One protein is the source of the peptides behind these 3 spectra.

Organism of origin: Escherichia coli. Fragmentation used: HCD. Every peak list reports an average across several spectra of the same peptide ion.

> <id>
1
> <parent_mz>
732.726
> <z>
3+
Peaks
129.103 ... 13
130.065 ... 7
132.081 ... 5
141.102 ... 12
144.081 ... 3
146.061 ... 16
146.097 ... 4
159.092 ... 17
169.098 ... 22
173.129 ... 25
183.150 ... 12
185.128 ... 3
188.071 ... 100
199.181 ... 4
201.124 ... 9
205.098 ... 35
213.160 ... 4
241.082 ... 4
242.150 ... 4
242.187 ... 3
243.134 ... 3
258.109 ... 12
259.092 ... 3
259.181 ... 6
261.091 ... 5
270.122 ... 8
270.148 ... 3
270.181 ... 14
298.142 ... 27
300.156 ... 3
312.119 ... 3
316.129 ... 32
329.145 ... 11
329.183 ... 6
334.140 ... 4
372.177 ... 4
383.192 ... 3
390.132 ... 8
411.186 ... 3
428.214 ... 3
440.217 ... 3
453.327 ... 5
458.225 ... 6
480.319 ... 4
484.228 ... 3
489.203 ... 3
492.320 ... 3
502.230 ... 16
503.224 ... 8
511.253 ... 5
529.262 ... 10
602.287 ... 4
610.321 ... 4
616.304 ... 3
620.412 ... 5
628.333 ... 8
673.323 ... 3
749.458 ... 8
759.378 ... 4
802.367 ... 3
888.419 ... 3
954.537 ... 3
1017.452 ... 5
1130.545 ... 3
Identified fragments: y1 = 205.098 | y2 = 334.140 | y4 = 502.230 | b2 = 201.124 | b3 = 329.183 | b4 = 458.225 | b5 = 529.262 | b6 = 628.333 | b7 = 759.378 | b8 = 888.419 | b9 = 1017.452 | b10 = 1130.545 | y2-H2O = 316.129 | b4-H2O = 440.217 | b5-H2O = 511.253 | b6-H2O = 610.321 | a2 = 173.129 | internal-PAE = 298.142 | internal-EAV = 300.156 | internal-QEA = 329.145 | internal-EEI = 372.177 | internal-MEE = 390.132 | internal-QEAV = 428.214 | internal-VMEE = 489.203 | internal-PILPA = 492.320 | internal-MEEI = 503.224 | imm. W = 159.092
Peptide call: SLQEAVMEEIIKPILPAEW 99%

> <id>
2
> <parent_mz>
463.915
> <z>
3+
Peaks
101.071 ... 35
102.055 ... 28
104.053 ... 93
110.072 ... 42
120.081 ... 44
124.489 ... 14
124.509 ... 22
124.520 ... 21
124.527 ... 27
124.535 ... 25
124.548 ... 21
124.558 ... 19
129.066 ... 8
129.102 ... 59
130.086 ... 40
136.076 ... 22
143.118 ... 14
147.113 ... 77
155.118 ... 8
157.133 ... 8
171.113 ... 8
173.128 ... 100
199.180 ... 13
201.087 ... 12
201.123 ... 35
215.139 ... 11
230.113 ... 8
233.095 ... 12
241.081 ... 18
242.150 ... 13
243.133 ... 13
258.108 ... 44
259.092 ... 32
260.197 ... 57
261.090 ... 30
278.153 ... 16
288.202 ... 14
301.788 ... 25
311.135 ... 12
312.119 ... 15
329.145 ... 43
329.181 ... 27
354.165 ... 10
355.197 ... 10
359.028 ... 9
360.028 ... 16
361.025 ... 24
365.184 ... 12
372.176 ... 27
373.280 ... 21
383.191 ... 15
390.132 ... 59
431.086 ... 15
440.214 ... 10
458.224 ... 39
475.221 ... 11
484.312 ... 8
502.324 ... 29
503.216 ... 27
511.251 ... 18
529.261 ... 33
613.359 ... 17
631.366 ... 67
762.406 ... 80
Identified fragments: y1 = 147.113 | y2 = 260.197 | y3 = 373.280 | y4 = 502.324 | y5 = 631.366 | y6 = 762.406 | b2 = 201.123 | b3 = 329.181 | b4 = 458.224 | b5 = 529.261 | y1-H2O = 129.102 | y1-NH3 = 130.086 | y4-H2O = 484.312 | y5-H2O = 613.359 | b4-H2O = 440.214 | b5-H2O = 511.251 | a2 = 173.128 | internal-AV-CO = 143.118 | internal-AV = 171.113 | internal-EA = 201.087 | internal-EI-CO = 215.139 | internal-QE-CO = 230.113 | internal-ME-CO = 233.095 | internal-EE-H2O = 241.081 | internal-LQ = 242.150 | internal-EI = 243.133 | internal-QE = 258.108 | internal-EE = 259.092 | internal-ME = 261.090 | internal-QEA-H2O = 311.135 | internal-QEA = 329.145 | internal-EEI-H2O = 354.165 | internal-EEI = 372.176 | internal-MEE = 390.132 | internal-MEEI = 503.216 | imm. Q = 101.071 | imm. E = 102.055 | imm. M = 104.053
Peptide call: SLQEAVMEEIIK 99%

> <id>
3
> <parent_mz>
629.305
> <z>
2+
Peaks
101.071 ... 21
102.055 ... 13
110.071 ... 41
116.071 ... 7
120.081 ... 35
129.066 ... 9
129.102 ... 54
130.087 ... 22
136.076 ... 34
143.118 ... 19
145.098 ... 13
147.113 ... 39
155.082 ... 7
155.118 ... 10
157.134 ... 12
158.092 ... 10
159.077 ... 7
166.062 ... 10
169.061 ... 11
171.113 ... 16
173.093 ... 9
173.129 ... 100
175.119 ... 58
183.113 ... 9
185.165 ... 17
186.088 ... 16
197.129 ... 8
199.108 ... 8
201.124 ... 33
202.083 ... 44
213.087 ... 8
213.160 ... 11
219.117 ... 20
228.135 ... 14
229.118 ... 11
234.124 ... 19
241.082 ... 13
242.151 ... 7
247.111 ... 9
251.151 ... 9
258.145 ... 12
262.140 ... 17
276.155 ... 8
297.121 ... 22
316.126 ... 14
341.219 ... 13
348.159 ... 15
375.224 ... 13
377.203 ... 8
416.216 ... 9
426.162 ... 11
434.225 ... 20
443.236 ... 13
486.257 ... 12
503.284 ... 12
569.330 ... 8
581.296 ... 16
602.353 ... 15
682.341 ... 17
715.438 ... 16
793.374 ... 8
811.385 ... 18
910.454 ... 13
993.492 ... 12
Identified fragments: y1 = 147.113 | y2 = 276.155 | y3 = 377.203 | y4 = 434.225 | y5 = 581.296 | y6 = 682.341 | y7 = 811.385 | y8 = 910.454 | b2 = 201.124 | b3 = 348.159 | y1-H2O = 129.102 | y1-NH3 = 130.087 | y2-H2O = 258.145 | y4-H2O = 416.216 | y7-H2O = 793.374 | y9-CH4SO = 993.492 | b2-H2O = 183.113 | a2 = 173.129 | imm. E = 102.055 | imm. F = 120.081
Peptide call: SIM[+15.9949]VETFGTEK 99%

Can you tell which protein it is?
S-adenosylmethionine synthase (metK, P0A817).

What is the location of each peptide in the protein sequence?
SLQEAVMEEIIK (198-209), SLQEAVMEEIIKPILPAEW (198-216), SIMVETFGTEK (310-320).

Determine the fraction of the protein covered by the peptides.
The protein has 384 residues and they cover 30 of them (8%).